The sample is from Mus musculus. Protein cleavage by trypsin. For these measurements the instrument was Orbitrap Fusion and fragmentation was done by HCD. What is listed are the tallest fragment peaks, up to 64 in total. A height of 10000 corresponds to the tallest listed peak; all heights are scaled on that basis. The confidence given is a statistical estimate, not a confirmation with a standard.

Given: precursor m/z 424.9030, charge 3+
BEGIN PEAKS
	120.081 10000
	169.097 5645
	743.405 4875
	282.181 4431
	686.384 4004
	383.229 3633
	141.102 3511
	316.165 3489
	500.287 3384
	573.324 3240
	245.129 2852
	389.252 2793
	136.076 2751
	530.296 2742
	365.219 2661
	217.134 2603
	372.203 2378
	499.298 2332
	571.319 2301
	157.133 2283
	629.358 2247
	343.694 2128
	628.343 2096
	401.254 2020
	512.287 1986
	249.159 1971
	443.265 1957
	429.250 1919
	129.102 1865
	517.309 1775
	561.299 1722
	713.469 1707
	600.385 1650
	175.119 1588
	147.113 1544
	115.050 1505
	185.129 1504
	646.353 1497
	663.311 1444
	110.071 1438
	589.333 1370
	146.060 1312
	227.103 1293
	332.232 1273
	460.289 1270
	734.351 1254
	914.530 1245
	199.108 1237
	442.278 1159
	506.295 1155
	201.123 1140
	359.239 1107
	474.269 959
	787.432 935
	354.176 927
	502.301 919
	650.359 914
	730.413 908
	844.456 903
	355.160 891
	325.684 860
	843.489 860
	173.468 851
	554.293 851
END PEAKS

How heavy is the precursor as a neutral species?
In daltons, 1271.687, from (m/z − 1.00728) × 3.

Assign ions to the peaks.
[(147.11, "y1 +K"), (389.25, "y2 +K[GG]"), (517.31, "y3 +Q"), (646.35, "y4 +E"), (743.41, "y5 +P"), (372.20, "y5++"), (844.46, "y6 +T"), (245.13, "b2 +FP"), (316.17, "b3 +A"), (429.25, "b4 +L"), (530.30, "b5 +T"), (129.10, "y1-H2O"), (499.30, "y3-H2O"), (500.29, "y3-NH3"), (628.34, "y4-H2O"), (512.29, "b5-H2O"), (217.13, "a2"), (401.25, "a4"), (502.30, "a5"), (282.18, "int PAL"), (355.16, "int PEQ"), (383.23, "int PALT"), (120.08, "F immonium")]

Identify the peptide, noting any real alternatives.
- FPALTPEQK[GG]K: confident, 99%

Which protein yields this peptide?
Fructose-bisphosphate aldolase B (Aldob, Q91Y97), residues 5 to 14.

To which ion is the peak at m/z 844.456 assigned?
Identity of m/z 844.456: y6 - the last 6 residues (TPEQKK), charge 1+.

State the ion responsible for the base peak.
The ion F immonium gives the peak at m/z 120.081; it corresponds to the immonium ion of phenylalanine.

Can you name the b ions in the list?
b2, b3, b4 and b5.